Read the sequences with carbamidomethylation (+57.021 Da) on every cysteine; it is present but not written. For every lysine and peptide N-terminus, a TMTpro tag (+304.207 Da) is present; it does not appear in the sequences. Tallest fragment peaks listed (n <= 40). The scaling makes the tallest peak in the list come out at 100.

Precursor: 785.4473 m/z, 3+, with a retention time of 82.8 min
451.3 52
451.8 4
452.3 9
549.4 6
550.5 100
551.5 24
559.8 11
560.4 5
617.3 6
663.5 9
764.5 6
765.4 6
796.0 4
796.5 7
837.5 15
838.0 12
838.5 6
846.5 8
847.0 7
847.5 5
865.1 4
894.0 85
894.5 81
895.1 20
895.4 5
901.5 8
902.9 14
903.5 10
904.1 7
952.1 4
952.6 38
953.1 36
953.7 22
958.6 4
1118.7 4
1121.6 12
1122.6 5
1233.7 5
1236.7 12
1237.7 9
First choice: VLAQNAGYDPQETLVK
Estimated confidence: 99%
Formula: C93[13C]14H174N22[15N]4O32; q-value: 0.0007; Neutral mass: 2353.320 Da
Peaks accounted for:
451.3 52 y1
451.8 4 n/a
452.3 9 n/a
549.4 6 n/a
550.5 100 y2
551.5 24 y2+i
559.8 11 y7²⁺
560.4 5 a3
617.3 6 y8²⁺
663.5 9 y3
764.5 6 y4
765.4 6 n/a
796.0 4 b12²⁺
796.5 7 n/a
837.5 15 b13-H2O²⁺
838.0 12 n/a
838.5 6 n/a
846.5 8 b13²⁺
847.0 7 n/a
847.5 5 n/a
865.1 4 n/a
894.0 85 b14-H2O²⁺
894.5 81 n/a
895.1 20 n/a
895.4 5 n/a
901.5 8 b6
902.9 14 b14²⁺
903.5 10 n/a
904.1 7 n/a
952.1 4 n/a
952.6 38 b15²⁺
953.1 36 n/a
953.7 22 n/a
958.6 4 b7
1118.7 4 y7
1121.6 12 b8
1122.6 5 b8+i
1233.7 5 y8
1236.7 12 b9
1237.7 9 b9+i

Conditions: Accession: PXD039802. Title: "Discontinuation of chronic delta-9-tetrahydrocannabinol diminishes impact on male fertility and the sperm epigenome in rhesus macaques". The sample was taken from Macaca mulatta. Sample conditions: run type: fraction series; material: seminal fluid; mixed conditions: pre-THC, moderate THC, heavy THC and post-discontinuation samples plus pooled reference. Protease: trypsin. The peptides were measured on Orbitrap Fusion. Fragments were measured at unit resolution, so match them within 0.5 m/z.